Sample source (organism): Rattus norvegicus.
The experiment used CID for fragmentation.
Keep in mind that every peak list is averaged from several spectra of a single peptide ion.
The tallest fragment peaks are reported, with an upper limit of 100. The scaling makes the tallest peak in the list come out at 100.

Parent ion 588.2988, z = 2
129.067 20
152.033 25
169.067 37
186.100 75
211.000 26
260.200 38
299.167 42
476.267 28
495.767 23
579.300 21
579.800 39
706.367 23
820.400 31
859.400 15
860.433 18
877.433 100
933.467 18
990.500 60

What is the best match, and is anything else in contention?
GQIGNTESELK 99%

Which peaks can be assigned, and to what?
y2 +LK (260.200), y4 +SE (476.267), y6 +TE (706.367), y7 +N (820.400), y8 +G (877.433), y9 +I (990.500), y9 2+ (495.767), b3 +GQI (299.167), y8-H2O (859.400), y8-NH3 (860.433), b2-NH3 (169.067), prec-H2O 2+ (579.300), prec-NH3 2+ (579.800)